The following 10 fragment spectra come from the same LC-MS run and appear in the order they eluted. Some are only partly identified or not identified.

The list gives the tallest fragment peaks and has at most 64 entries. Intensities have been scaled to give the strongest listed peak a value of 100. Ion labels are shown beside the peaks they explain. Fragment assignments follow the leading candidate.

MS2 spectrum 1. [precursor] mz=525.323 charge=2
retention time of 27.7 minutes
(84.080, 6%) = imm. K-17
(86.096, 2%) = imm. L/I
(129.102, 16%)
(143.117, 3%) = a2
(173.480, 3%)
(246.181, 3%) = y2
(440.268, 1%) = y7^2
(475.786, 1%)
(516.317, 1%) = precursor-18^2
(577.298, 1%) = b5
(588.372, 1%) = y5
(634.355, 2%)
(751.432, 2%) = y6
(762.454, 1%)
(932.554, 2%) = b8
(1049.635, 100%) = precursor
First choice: GLKYDVKKV - strong, 90%
Bond coverage: 6 of 8; Observed mass: 1048.631 Da

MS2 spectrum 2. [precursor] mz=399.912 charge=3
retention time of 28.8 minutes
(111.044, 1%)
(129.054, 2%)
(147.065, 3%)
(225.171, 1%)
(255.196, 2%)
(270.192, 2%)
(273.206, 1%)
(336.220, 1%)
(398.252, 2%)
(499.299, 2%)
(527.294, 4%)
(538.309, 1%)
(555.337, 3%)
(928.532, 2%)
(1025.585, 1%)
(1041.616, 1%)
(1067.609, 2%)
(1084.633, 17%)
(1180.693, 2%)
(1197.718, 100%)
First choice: none found
Observed mass: 1196.714 Da

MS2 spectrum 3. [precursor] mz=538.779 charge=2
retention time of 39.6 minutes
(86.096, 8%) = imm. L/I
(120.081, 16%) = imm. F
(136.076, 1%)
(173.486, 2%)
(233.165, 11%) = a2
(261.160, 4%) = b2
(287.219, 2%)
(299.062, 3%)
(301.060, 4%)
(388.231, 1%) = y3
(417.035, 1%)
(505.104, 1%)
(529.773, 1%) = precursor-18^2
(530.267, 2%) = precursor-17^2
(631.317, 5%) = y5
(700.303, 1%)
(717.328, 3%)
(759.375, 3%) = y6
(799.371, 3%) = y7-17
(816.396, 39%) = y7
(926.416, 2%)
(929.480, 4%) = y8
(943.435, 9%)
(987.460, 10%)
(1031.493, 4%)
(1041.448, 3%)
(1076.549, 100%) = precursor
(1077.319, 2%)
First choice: FLGQNERNV - very strong, 99%
Bond coverage: 5 of 8; Observed mass: 1075.543 Da

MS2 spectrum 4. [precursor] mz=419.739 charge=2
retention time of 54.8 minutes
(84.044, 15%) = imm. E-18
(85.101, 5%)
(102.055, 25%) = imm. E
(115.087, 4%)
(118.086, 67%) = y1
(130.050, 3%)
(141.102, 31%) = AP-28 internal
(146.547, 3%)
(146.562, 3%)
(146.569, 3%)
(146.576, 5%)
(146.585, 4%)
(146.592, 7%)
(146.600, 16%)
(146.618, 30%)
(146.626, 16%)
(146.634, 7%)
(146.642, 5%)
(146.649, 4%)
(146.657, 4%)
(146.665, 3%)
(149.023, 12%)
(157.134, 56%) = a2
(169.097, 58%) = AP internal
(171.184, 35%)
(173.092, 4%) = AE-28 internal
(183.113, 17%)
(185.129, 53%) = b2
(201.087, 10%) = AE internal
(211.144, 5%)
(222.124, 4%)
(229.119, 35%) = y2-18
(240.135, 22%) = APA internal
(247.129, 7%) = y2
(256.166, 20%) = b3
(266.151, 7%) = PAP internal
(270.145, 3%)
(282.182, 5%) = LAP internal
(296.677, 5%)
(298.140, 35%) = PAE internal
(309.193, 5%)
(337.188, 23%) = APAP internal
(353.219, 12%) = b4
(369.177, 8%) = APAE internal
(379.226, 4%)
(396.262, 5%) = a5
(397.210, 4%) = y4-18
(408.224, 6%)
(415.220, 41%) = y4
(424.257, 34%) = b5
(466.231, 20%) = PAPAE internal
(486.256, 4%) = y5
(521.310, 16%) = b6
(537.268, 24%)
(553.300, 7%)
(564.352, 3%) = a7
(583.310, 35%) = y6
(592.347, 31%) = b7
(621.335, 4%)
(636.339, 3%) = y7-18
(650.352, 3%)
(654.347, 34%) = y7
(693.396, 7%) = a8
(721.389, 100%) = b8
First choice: ALAPAPAEV - very strong, 99%
Bond coverage: 7 of 8; Observed mass: 837.463 Da

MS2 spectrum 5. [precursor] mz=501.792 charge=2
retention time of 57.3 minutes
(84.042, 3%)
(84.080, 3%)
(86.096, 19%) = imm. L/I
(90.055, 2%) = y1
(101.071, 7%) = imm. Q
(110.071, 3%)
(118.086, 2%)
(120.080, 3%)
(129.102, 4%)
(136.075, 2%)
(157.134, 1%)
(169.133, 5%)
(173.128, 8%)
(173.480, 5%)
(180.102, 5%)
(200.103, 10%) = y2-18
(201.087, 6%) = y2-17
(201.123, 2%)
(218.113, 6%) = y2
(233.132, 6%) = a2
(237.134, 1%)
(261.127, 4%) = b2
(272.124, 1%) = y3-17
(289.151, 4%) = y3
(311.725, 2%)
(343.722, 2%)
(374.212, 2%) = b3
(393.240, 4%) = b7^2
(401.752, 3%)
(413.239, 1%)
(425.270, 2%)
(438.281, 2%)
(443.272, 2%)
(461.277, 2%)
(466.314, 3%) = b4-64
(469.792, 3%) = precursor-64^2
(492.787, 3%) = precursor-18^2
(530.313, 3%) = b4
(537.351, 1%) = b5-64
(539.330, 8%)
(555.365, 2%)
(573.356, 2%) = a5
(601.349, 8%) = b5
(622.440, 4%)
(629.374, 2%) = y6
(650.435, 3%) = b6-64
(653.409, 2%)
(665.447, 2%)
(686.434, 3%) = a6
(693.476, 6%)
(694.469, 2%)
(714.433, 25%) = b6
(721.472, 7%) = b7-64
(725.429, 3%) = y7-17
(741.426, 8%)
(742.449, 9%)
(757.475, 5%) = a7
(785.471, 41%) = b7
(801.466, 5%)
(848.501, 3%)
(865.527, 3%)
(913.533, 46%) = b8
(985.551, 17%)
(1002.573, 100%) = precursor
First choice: M(ox)LLRALAQA - very strong, 99%
Bond coverage: 7 of 8; Observed mass: 1001.569 Da

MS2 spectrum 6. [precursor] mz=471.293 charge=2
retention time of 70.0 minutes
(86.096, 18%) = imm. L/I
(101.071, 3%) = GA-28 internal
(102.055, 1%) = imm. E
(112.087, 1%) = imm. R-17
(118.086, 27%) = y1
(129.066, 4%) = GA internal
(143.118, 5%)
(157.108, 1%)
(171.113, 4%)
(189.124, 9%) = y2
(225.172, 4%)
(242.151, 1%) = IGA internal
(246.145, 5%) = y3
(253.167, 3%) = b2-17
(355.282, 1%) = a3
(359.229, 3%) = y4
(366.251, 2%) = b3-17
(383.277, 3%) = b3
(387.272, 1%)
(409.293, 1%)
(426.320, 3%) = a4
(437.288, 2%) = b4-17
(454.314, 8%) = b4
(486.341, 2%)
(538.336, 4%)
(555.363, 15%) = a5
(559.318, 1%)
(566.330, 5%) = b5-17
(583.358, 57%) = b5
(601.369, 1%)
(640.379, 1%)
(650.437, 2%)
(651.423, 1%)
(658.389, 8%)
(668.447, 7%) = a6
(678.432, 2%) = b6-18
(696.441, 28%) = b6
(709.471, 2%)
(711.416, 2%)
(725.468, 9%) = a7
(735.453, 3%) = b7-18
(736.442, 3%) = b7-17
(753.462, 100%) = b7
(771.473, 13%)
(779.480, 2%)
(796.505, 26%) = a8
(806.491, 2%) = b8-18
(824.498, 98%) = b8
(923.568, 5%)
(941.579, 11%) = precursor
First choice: RLLAEIGAV - very strong, 99%
Bond coverage: 6 of 8; Observed mass: 940.571 Da
Looks chimeric with: AVIGDVIRV, charge 2, m/z 471.29; its peaks: b2 171.113, y3 387.272, y4 486.341, y5 601.369, y6 658.389, y7 771.473

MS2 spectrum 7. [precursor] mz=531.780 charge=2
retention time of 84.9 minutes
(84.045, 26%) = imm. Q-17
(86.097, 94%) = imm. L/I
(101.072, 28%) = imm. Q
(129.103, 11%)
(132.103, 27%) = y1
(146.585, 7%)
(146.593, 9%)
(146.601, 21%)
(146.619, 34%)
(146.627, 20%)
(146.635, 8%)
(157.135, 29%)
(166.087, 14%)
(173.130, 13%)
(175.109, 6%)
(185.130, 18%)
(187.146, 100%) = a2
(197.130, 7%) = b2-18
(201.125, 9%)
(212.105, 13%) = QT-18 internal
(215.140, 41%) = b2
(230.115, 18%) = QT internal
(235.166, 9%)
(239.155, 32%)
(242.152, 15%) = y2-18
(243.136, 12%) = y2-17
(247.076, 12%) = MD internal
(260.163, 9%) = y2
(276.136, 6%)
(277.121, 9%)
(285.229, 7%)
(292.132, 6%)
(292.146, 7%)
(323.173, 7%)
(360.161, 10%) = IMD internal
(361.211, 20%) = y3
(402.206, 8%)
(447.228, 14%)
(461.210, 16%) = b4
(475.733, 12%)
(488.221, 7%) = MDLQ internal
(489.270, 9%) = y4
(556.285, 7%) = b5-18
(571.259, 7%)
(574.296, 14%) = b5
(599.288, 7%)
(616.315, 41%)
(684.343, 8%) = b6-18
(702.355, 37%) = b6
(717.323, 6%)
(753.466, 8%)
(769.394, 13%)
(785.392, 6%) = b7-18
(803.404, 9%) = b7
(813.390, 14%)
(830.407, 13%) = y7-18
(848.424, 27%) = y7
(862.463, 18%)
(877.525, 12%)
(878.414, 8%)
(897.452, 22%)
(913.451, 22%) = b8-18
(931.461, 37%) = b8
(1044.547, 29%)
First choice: TIMDLQTQL - very strong, 99%
Bond coverage: 6 of 8; Observed mass: 1061.545 Da

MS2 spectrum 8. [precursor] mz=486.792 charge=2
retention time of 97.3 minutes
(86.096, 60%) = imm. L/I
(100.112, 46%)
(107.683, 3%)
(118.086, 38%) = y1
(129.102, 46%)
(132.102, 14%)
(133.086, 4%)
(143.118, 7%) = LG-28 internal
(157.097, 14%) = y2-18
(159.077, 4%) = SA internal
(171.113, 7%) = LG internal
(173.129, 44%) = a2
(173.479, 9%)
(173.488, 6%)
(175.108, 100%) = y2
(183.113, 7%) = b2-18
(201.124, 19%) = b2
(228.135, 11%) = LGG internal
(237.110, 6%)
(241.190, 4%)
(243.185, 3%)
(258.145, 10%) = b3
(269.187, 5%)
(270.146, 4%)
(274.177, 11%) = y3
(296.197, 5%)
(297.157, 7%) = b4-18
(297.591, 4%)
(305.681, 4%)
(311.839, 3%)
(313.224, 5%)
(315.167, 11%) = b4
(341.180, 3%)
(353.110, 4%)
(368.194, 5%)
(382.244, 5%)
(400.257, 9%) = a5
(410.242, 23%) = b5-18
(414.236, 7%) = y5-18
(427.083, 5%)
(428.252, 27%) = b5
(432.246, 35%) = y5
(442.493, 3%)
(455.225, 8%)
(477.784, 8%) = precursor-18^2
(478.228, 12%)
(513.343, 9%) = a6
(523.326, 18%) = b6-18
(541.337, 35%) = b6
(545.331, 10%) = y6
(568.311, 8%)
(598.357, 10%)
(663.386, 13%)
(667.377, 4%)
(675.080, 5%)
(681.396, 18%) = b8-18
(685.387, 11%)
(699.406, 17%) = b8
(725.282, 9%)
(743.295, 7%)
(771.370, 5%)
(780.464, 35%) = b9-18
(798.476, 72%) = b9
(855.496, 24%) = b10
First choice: SLGGLISAVGV - very strong, 99%
Bond coverage: 8 of 10; Observed mass: 971.569 Da

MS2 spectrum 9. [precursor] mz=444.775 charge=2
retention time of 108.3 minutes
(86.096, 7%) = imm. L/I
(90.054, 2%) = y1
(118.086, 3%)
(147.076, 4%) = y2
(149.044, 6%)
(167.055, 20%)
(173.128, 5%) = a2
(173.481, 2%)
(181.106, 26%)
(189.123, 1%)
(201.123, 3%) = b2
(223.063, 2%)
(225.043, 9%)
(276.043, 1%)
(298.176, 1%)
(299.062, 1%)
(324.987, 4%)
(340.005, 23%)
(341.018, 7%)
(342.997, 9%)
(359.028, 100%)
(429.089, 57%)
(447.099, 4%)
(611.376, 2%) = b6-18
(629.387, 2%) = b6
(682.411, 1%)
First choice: SLLTTLIGA - strong, 90%
Bond coverage: 4 of 8; Observed mass: 887.535 Da

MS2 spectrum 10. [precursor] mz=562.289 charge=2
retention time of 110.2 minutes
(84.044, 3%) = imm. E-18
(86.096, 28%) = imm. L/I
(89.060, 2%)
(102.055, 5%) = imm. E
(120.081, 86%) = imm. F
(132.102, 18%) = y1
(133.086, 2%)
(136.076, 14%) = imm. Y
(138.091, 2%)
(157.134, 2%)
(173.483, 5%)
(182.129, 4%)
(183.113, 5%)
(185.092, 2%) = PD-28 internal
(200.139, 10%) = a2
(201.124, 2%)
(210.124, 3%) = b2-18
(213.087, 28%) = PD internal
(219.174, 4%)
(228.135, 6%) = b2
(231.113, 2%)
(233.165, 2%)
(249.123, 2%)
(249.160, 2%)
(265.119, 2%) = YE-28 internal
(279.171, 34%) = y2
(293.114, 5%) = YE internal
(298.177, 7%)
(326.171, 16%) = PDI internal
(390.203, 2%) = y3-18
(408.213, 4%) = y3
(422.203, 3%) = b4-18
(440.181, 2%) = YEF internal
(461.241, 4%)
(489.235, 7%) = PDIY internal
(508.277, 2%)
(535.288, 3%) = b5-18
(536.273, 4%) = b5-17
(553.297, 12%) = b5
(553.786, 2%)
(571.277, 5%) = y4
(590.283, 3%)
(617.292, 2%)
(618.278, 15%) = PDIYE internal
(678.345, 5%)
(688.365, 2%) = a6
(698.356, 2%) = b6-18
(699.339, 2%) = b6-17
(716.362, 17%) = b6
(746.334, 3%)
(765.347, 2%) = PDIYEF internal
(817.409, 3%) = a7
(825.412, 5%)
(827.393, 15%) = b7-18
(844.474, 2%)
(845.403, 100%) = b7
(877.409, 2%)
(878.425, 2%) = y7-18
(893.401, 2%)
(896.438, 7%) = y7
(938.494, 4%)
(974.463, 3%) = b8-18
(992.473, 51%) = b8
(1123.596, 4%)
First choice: QVPDIYEFL - very strong, 99%
Bond coverage: 5 of 8; Observed mass: 1122.563 Da

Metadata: The sample was obtained from Homo sapiens. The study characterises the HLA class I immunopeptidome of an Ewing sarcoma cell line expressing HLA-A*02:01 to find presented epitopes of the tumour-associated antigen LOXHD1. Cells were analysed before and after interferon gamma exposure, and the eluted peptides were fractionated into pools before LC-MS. Sample conditions: run type: fraction series; strain: SK-N-MC expressing HLA-A*02:01; material: cells; health: Ewing sarcoma; treatment: untreated; extract: HLA class I peptides (bb7.2 immunoprecipitation); fraction: 4. These peptides were analyzed without prior protease digestion. Spectra were acquired on Orbitrap Fusion.